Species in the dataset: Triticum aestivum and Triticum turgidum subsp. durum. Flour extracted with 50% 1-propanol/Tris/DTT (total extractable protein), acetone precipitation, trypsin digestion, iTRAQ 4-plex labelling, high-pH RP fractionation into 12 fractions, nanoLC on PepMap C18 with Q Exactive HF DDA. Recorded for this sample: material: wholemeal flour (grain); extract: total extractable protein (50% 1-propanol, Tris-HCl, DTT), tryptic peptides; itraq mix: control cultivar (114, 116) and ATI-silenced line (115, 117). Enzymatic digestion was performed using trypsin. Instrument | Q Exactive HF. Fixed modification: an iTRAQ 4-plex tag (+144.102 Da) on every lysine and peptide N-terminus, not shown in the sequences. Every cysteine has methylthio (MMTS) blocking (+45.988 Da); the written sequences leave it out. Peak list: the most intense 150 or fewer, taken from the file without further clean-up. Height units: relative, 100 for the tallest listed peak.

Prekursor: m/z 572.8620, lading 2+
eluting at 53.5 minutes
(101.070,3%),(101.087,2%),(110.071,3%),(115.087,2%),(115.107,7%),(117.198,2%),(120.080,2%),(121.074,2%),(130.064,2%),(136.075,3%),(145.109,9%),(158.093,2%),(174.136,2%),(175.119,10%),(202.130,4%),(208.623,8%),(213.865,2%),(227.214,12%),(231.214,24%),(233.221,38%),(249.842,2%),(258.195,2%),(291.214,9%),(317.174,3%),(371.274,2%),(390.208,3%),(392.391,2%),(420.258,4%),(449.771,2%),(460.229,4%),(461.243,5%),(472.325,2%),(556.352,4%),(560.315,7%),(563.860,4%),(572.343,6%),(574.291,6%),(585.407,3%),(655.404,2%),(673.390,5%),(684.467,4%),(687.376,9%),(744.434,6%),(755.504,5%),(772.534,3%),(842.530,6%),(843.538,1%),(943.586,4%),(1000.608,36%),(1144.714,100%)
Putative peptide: GTSAVLALLR (99%)
Modifications: only the fixed ones
Calculated mass: 1143.7097 Da
Precursor error: -0.3 ppm
Backbone bonds with an ion: 8 of 9
Observed mass: 1143.709 Da
Assigned peaks: tag reporter (115.107) | tag ion (145.109) | y1-17 (158.093) | a1 (174.136) | y1 (175.119) | b1 (202.130) | b3 (390.208) | b4 (461.243) | y4 (472.325) | b5 (560.315) | precursor-18^2+ (563.860) | y5 (585.407) | b6 (673.390) | y6 (684.467) | b7 (744.434) | y7 (755.504) | y8 (842.530) | y8 13C (843.538) | y9 (943.586) | precursor (1144.714)